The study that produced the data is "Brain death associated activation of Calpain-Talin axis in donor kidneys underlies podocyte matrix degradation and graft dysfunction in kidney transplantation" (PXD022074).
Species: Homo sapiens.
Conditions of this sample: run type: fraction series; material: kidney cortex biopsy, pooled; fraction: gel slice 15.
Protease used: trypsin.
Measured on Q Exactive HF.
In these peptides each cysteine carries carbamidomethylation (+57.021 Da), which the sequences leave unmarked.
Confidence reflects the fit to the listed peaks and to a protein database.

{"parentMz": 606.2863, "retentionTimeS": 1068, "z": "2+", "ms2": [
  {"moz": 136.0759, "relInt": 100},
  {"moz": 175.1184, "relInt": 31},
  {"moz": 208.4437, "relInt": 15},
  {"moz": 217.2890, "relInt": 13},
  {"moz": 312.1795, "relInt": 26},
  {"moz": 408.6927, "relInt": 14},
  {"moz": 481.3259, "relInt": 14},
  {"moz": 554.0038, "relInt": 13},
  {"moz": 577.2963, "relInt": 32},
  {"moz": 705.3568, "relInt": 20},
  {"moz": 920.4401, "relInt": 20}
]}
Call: AGYSQQHQHR (confidence 99%)
Chemical formula: C50H74N20O16
Error: -0.9 ppm
Explained intensity: 81%
Observed mass: 1210.558 Da
Assignments: 175.1184 y1, 312.1795 y2, 577.2963 y4, 705.3568 y5, 920.4401 y7, 408.6927 y6-NH3^2+, 136.0759 imm(Y)